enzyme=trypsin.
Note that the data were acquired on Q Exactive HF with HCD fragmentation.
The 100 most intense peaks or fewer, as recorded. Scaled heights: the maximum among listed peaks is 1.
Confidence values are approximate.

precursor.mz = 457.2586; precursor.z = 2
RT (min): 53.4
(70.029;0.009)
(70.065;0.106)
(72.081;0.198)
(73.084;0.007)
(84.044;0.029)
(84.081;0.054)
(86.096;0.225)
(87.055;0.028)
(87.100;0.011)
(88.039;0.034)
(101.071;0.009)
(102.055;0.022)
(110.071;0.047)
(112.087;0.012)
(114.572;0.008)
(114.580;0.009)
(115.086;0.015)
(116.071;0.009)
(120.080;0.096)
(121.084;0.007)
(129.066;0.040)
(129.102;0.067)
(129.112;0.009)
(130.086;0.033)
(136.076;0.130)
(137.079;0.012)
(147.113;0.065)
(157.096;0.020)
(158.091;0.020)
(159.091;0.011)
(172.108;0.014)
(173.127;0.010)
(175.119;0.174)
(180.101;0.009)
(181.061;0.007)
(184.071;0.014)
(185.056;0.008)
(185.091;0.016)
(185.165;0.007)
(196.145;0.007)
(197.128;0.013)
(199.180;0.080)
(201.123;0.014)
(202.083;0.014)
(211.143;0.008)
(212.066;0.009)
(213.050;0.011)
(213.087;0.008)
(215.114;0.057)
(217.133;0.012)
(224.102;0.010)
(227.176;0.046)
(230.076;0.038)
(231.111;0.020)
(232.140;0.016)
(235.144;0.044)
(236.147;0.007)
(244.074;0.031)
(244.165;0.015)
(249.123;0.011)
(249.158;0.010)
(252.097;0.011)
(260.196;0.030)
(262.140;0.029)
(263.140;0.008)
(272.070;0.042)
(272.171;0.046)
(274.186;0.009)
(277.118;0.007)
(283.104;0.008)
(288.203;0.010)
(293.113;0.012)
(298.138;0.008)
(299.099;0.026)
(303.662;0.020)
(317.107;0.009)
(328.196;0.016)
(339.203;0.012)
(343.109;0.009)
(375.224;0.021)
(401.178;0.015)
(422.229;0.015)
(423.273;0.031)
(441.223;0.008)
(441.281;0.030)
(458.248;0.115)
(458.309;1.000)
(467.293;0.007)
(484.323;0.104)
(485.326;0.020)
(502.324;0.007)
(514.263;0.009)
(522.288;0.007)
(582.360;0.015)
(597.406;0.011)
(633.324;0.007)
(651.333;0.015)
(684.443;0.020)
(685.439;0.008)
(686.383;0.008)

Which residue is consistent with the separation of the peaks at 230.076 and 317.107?
The separation is 87.031, consistent with serine (S) at residue mass 87.032.

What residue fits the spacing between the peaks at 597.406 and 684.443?
Peak-to-peak difference 87.037; matches serine (S), residue mass 87.032.

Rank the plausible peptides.
NDSLPVLR - 99%

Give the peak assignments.
86.096 (Imm-L/I); 72.081 (Imm-V); 175.119 (y1); 70.065 (Imm-P); 484.323 (y4); 230.076 (b2); 88.039 (Imm-D); 87.055 (a1); 299.099 (b3-H2O); 684.443 (y6); 158.091 (y1-NH3); 485.326 (y4 13C); 202.083 (a2); 112.087 (Imm-R-NH3); 597.406 (y5); 87.100 (Imm-L/I 13C); 213.050 (b2-NH3); 288.203 (y2); 212.066 (b2-H2O); 317.107 (b3); 129.112 (Imm-R); 73.084 (Imm-V 13C); 467.293 (y4-NH3)

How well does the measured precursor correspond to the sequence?
Since the calculated m/z is 457.2587, the error works out to -0.3 ppm.

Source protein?
Isoform 5 of Mitochondrial fission factor (MFF, Q9GZY8-5, Homo sapiens), residues 144 to 151.

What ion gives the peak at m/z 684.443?
At m/z 684.443: y6, corresponding to the last 6 residues (SLPVLR), charge 1+.